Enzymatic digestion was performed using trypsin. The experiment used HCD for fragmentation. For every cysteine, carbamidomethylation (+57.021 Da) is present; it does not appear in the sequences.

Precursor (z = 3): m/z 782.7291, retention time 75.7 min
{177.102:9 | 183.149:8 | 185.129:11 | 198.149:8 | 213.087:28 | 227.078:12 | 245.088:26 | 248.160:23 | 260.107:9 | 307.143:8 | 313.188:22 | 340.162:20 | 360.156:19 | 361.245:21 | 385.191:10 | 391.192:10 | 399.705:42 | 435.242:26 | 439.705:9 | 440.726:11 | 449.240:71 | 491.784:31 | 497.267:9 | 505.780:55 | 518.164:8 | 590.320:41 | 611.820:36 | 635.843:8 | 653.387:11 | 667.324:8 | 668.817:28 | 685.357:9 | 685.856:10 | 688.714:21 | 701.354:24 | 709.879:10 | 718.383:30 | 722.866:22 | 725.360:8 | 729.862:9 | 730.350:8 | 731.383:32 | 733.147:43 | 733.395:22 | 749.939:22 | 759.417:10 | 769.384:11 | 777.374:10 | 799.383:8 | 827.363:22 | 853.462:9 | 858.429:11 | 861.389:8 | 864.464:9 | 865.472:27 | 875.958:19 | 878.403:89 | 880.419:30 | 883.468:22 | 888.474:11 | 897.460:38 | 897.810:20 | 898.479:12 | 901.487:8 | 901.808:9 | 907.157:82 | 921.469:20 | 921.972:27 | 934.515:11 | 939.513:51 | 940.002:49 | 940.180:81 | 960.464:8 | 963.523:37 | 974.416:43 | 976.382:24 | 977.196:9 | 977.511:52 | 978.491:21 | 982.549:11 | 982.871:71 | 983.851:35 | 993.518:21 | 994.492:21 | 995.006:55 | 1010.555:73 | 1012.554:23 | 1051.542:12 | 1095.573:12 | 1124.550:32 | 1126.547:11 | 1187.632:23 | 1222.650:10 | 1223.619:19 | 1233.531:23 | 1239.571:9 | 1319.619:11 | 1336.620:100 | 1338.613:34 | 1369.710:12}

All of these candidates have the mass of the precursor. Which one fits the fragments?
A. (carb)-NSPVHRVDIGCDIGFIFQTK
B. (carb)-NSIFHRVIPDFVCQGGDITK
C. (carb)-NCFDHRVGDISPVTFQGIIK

Candidate B. Count of matched b and y ions: 3 for A, 24 for B and 0 for C.

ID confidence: high
Fragment annotation:
internal-PD: 213.09
b2-H2O: 227.08
b2: 245.09
y2: 248.16
internal-VC: 260.11
b3-H2O: 340.16
internal-PDF: 360.16
y3: 361.25
b6-NH3++: 391.19
b6++: 399.71
y8++: 439.71
b7-NH3++: 440.73
b7++: 449.24
b8-NH3++: 497.27
b8++: 505.78
y6: 590.32
b10++: 611.82
y12++: 668.82
b11++: 685.36
b11++ iso1: 685.86
y7-NH3: 701.35
y7: 718.38
y13++: 725.36
y8-NH3: 861.39
y8: 878.40
b7: 897.46
y16++: 921.47
y16++ iso1: 921.97
b8-NH3: 993.52
y17++: 995.01
b8: 1010.56
y18++: 1051.54
y10: 1124.55
b10: 1222.65
y11: 1239.57
y12: 1336.62
b11: 1369.71